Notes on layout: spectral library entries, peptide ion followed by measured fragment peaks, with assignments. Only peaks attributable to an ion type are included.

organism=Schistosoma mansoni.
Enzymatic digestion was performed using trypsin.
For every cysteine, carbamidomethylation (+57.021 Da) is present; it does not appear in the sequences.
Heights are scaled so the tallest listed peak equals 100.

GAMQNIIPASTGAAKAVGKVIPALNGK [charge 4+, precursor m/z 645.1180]
* 183.1490=6% (internal-IP-CO)
* 187.1075=5% (y2-NH3)
* 200.1395=27% (internal-AK)
* 204.1341=5% (y2)
* 211.1442=5% (internal-IP)
* 228.1344=20% (internal-NI)
* 243.1089=11% (internal-QN)
* 256.1293=6% (internal-PAS)
* 260.1064=25% (b3)
* 282.1803=6% (internal-IPA)
* 301.1504=5% (y3-NH3)
* 318.1769=9% (y3)
* 341.2180=6% (internal-NII)
* 356.1930=8% (internal-QNI)
* 357.1762=5% (internal-PAST)
* 374.1488=9% (internal-MQN)
* 396.2233=4% (internal-PALN)
* 431.2620=8% (y4)
* 485.1813=7% (b5-NH3)
* 487.2327=11% (internal-MQNI)
* 598.2661=10% (b6-NH3)
* 599.3508=100% (y6)
* 615.2913=6% (b6)
* 712.4344=19% (y7)
* 811.5053=14% (y8)
* 996.6173=21% (y10)
* 1095.6792=5% (y11)
* 1166.7219=19% (y12)
* 1681.9934=16% (y18)
* 1753.0232=16% (y19)
* 1850.0947=74% (y20)
Reliability: near certain, 98%

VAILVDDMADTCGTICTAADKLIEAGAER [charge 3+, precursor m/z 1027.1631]
* 213.1591=7% (internal-LV)
* 227.1756=12% (internal-IL)
* 284.1966=91% (b3)
* 298.2137=20% (internal-AIL)
* 326.2451=4% (internal-ILV)
* 330.1295=7% (internal-VDD)
* 369.2871=18% (a4)
* 397.2806=34% (b4)
* 432.2207=12% (y4)
* 503.2581=34% (y5)
* 632.3014=40% (y6)
* 745.3854=18% (y7)
* 841.4278=10% (y8-NH3)
* 858.4734=38% (y8)
* 986.5641=46% (y9)
* 1101.5851=22% (y10)
* 1172.6243=21% (y11)
* 1243.6606=33% (y12)
* 1344.7054=39% (y13)
* 1504.7352=100% (y14)
* 1617.8264=39% (y15)
* 1775.8799=16% (y17)
* 2036.9709=19% (y19)
Reliability: near certain, 99%

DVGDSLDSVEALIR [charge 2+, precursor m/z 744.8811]
* 173.1283=11% (internal-SL-CO)
* 175.1184=39% (y1)
* 187.1076=100% (a2)
* 201.1233=30% (internal-SL)
* 203.0667=5% (internal-DS)
* 215.1020=26% (b2)
* 229.1178=16% (internal-LD)
* 271.1759=6% (y2-NH3)
* 272.1241=9% (b3)
* 288.2026=8% (y2)
* 298.1390=7% (internal-DSL-H2O)
* 300.1544=5% (internal-VEA)
* 316.1500=7% (internal-DSL)
* 401.2867=6% (y3)
* 472.3236=21% (y4)
* 601.3663=21% (y5)
* 700.4359=14% (y6)
* 787.4663=57% (y7)
* 902.4930=67% (y8)
* 1015.5744=28% (y9)
* 1102.6096=31% (y10)
* 1217.6415=6% (y11)
* 1257.6414=5% (y12-NH3)
* 1274.6584=43% (y12)
Reliability: near certain, 99%

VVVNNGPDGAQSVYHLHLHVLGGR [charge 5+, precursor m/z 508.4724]
* 175.1169=22% (y1)
* 186.1241=5% (internal-VN-CO)
* 187.1080=6% (internal-SV)
* 199.1444=46% (b2)
* 213.0870=16% (internal-PD)
* 214.1185=19% (internal-VN)
* 223.1555=10% (internal-HL-CO)
* 251.1509=28% (internal-HL)
* 270.1084=17% (internal-GPD)
* 289.1609=21% (y3)
* 298.2134=13% (b3)
* 301.1301=17% (internal-YH)
* 402.2459=62% (y4)
* 412.2548=21% (b4)
* 414.2141=10% (internal-YHL)
* 501.3148=51% (y5)
* 566.2944=5% (b6-NH3)
* 634.3356=9% (b18^3)
* 638.3740=92% (y6)
* 751.4587=63% (y7)
* 799.9352=7% (y14-NH3^2)
* 872.4670=5% (y16^2)
* 888.5170=100% (y8)
* 1001.5980=56% (y9)
* 1138.6528=50% (y10)
* 1301.7266=26% (y11)
* 1487.8220=41% (y13)
Reliability: near certain, 99%